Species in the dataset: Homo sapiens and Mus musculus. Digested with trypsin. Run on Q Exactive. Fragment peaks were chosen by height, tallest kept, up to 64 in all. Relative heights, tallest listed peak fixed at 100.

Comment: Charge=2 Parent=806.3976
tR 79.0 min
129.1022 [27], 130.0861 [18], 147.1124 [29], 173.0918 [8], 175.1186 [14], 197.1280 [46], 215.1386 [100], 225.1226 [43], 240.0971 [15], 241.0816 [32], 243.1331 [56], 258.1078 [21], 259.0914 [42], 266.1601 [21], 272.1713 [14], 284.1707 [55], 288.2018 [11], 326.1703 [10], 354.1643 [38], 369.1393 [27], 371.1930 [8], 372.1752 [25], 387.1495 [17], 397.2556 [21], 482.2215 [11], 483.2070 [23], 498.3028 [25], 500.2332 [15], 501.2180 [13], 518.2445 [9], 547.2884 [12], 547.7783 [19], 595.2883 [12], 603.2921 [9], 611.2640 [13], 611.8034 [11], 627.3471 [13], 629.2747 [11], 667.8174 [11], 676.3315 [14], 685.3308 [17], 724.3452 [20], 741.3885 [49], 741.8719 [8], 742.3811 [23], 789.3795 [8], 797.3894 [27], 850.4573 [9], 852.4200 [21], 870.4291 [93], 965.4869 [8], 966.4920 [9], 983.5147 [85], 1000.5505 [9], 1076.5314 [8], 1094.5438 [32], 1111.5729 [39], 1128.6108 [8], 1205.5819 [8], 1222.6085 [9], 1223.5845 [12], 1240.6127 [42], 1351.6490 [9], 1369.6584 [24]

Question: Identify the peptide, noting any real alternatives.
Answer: ELEEQLENETLHK
Chance of being right: 99%
Next best: n/a

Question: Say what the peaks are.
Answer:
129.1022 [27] [y1-18], 130.0861 [18] [y1-17], 147.1124 [29] [y1], 173.0918 [8] [none], 175.1186 [14] [none], 197.1280 [46] [none], 215.1386 [100] [a2], 225.1226 [43] [b2-18], 240.0971 [15] [internal-EQ-18], 241.0816 [32] [internal-EE-18], 243.1331 [56] [b2], 258.1078 [21] [internal-EQ], 259.0914 [42] [internal-EE], 266.1601 [21] [y2-18], 272.1713 [14] [none], 284.1707 [55] [y2], 288.2018 [11] [none], 326.1703 [10] [none], 354.1643 [38] [b3-18], 369.1393 [27] [internal-EEQ-18], 371.1930 [8] [y6(2+)], 372.1752 [25] [b3], 387.1495 [17] [internal-EEQ], 397.2556 [21] [y3], 482.2215 [11] [none], 483.2070 [23] [b4-18], 498.3028 [25] [y4], 500.2332 [15] [internal-LEEQ], 501.2180 [13] [b4], 518.2445 [9] [none], 547.2884 [12] [y9-18(2+)], 547.7783 [19] [y9-17(2+)], 595.2883 [12] [none], 603.2921 [9] [none], 611.2640 [13] [b5-18], 611.8034 [11] [y10-18(2+)], 627.3471 [13] [y5], 629.2747 [11] [b5], 667.8174 [11] [none], 676.3315 [14] [y11-18(2+)], 685.3308 [17] [y11(2+)], 724.3452 [20] [b6-18], 741.3885 [49] [y6], 741.8719 [8] [y12(2+)], 742.3811 [23] [none], 789.3795 [8] [none], 797.3894 [27] [parent-18(2+)], 850.4573 [9] [none], 852.4200 [21] [y7-18], 870.4291 [93] [y7], 965.4869 [8] [none], 966.4920 [9] [y8-17], 983.5147 [85] [y8], 1000.5505 [9] [none], 1076.5314 [8] [none], 1094.5438 [32] [y9-17], 1111.5729 [39] [y9], 1128.6108 [8] [none], 1205.5819 [8] [none], 1222.6085 [9] [y10-18], 1223.5845 [12] [y10-17], 1240.6127 [42] [y10], 1351.6490 [9] [y11-18], 1369.6584 [24] [y11]

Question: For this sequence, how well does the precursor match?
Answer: We calculate m/z 806.3967, so the error is +1.2 ppm.